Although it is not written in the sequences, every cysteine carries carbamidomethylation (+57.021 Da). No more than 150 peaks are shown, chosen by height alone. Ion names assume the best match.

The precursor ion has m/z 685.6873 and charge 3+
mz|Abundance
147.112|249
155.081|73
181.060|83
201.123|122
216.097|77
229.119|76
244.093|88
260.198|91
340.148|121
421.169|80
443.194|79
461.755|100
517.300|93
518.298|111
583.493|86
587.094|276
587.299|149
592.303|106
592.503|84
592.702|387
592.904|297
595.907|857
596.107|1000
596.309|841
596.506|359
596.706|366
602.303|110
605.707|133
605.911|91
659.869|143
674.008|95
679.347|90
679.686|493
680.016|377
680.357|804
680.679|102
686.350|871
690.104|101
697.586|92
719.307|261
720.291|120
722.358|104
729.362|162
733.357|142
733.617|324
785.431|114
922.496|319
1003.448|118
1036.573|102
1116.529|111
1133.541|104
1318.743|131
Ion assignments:
147.112 → y1 +K
260.198 → y2 +I
517.300 → y4 +EQ
680.357 → y5 +Y
922.496 → y6 +K[GG]
461.755 → y6++
518.298 → y7++ +L
1318.743 → y10 +PSV
659.869 → y10++
785.431 → y12++ +NH
244.093 → b2 +QD
1133.541 → b10
340.148 → b3-NH3
719.307 → b6-H2O
720.291 → b6-NH3
1003.448 → b9-NH3
1116.529 → b10-NH3
679.347 → b11-H2O++
216.097 → a2
679.686 → parent-H2O+++
680.016 → parent-H2O+++ iso1
Peptide call: QDLENHPSVLK[GG]YEQIK (99%)
Chemical formula: C90H143N25O30; Monoisotopic mass: 2054.0433 Da; Explained intensity: 35%; Backbone bonds with an ion: 9 of 15; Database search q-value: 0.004; From protein: NFX1-type zinc finger-containing protein 1 (Znfx1, Q8R151); Protein's organism: Mus musculus; Order not shown by the fragments: Q1-D2, L3-E4, N5-H6, P7-V9, E13-Q14

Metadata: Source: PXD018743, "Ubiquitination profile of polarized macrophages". The sample derives from Mus musculus. Conditions of this sample: material: macrophages; treatment: lipopolysaccharide; extract: K-ε-GG ubiquitin remnant peptide enrichment. Digestion of the proteins employed trypsin. Precursors were fragmented using HCD; instrument: Q Exactive.